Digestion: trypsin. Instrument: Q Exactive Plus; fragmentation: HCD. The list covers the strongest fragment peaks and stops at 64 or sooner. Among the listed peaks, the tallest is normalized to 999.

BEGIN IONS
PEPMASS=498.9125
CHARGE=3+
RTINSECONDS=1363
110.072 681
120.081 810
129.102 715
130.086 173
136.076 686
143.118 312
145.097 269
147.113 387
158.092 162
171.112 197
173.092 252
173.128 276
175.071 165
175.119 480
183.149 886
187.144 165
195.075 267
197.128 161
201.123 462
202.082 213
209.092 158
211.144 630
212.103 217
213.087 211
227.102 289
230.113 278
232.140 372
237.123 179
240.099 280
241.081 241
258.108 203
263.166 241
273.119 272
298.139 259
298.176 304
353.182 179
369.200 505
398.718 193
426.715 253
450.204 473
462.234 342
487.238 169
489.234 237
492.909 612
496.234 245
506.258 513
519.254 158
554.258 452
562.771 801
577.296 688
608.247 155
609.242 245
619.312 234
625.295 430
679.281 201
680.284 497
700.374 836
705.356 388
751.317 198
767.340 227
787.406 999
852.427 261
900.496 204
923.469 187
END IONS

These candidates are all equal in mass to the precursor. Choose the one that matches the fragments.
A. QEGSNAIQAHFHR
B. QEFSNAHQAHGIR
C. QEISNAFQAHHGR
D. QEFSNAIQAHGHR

Pick C, QEISNAFQAHHGR. Per candidate, the matched b and y ions number 3 for A, 3 for B, 14 for C and 8 for D.

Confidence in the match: secure, 99%
Ion assignments: 110.072 -> immonium H, 120.081 -> immonium F, 158.092 -> y1-NH3, 173.128 -> int. IS-CO, 175.119 -> y1, 201.123 -> int. IS, 202.082 -> int. SN, 230.113 -> a2, 232.140 -> y2, 240.099 -> b2-H2O, 241.081 -> b2-NH3, 258.108 -> b2, 273.119 -> int. SNA, 353.182 -> y6^2, 369.200 -> y3, 426.715 -> y7^2, 462.234 -> y8^2, 489.234 -> y4-NH3, 492.909 -> prec-H2O^3, 506.258 -> y4, 519.254 -> y9^2, 554.258 -> b5-H2O, 562.771 -> y10^2, 577.296 -> y5, 619.312 -> y11^2, 625.295 -> b6-H2O, 705.356 -> y6, 852.427 -> y7